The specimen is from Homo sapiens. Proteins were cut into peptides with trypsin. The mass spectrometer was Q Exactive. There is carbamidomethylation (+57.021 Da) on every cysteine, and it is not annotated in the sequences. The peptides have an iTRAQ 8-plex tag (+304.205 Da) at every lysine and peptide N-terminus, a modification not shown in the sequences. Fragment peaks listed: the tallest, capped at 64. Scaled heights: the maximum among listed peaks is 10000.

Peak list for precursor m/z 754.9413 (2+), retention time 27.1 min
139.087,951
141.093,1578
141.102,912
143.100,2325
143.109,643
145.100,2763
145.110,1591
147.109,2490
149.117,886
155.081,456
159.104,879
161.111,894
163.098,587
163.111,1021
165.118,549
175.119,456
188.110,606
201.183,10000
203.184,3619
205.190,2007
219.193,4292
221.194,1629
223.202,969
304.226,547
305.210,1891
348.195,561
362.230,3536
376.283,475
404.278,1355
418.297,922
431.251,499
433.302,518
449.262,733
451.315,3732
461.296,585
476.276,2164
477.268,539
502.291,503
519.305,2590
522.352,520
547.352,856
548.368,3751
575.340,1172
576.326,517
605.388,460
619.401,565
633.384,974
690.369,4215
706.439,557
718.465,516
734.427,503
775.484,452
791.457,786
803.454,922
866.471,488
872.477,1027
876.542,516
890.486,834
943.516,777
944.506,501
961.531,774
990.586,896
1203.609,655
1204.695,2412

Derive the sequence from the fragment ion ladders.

A neutral mass of 1507.868 Da follows from the precursor at m/z 754.9413 with charge 2+.

y series, read from the C-terminus, starting from water plus a proton (19.018):
y1 451.315: +432.297 = K(+304.21)
y2 548.368: +97.053 = P
y3 619.401: +71.033 = A
y4 706.439: +87.038 = S
End of the y ladder to MH+: 802.44 = a stretch that the mass alone does not identify

From the N-terminus, the b series, with one proton (1.007) as its origin:
b1 362.230: +361.223 = G with the terminal +304.21
b2 476.276: +114.046 = N
b3 575.340: +99.064 = V
b4 690.369: +115.029 = D
b5 803.454: +113.085 = L/I
b6 890.486: +87.032 = S
b7 961.531: +71.045 = A
The whole peptide (MH+ - H2O) lies 529.33 above the last b ion, matching a gap consistent with K(+304.21) + P

Matched peptide: GNVDISAPK. Calculated mass: 1507.882 Da. The steps do not tell L from I, so the letters chosen there are not shown by the ladders.

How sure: 99%
Peak labels: 305.210 = whole tag; 362.230 = b(1); 433.302 = y(1)-H2O; 451.315 = y(1); 476.276 = b(2); 547.352 = a(3); 548.368 = y(2); 575.340 = b(3); 619.401 = y(3); 690.369 = b(4); 706.439 = y(4); 803.454 = b(5); 872.477 = b(6)-H2O; 890.486 = b(6); 943.516 = b(7)-H2O; 944.506 = b(7)-NH3; 961.531 = b(7)
Likely co-fragmented peptide: GSAITGPVAK (2+, m/z 754.96): 449.262 = b(2); 522.352 = y(2); 633.384 = b(4); 734.427 = b(5); 791.457 = b(6); 876.542 = y(6)